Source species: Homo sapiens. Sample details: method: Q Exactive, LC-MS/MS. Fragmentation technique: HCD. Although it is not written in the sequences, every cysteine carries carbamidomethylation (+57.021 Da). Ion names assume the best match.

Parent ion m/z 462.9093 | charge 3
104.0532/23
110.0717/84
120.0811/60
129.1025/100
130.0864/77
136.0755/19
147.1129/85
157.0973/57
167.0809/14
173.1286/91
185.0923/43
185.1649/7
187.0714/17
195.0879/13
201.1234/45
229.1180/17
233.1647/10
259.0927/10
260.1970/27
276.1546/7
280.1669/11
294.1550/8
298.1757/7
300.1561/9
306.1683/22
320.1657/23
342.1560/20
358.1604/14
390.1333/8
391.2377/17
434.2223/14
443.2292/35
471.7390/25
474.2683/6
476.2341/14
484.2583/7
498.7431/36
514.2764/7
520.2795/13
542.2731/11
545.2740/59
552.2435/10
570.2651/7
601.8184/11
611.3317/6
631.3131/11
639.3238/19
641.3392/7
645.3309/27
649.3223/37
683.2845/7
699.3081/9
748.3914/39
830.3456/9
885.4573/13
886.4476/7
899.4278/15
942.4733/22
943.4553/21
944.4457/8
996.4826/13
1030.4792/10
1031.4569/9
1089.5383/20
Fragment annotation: 147.11 is y1 +K, 260.20 is y2 +L, 391.24 is y3 +M, 520.28 is y4 +E, 649.32 is y5 +E, 748.39 is y6 +V, 885.46 is y7 +H, 443.23 is y7^2, 942.47 is y8 +G, 471.74 is y8^2, 1089.54 is y9 +F, 545.27 is y9^2, 601.82 is y10^2 +I, 645.33 is y11^2 +S, 185.09 is b2 +PS, 298.18 is b3 +I, 639.32 is b6 +FGH, 320.17 is b6^2, 434.22 is b8^2 +VE, 996.48 is b9 +E, 498.74 is b9^2, 129.10 is y1-H2O, 130.09 is y1-NH3, 631.31 is y5-H2O, 167.08 is b2-H2O, 280.17 is b3-H2O, 484.26 is b5-H2O, 157.10 is a2, 611.33 is a6, 173.13 is int SI-CO, 195.09 is int GH, 201.12 is int SI, 229.12 is int VE, 259.09 is int EE, 294.16 is int GHV, 342.16 is int FGH, 358.16 is int VEE, 390.13 is int EEM, 104.05 is immonium M, 110.07 is immonium H, 120.08 is immonium F
Best match: PSIFGHVEEMLK
P(correct): 99%
Close rivals: none found
PTMs: none
Precursor error: +3.4 ppm
Share of listed intensity explained: 84%
Organism: Homo sapiens
Measured neutral mass: 1385.706 Da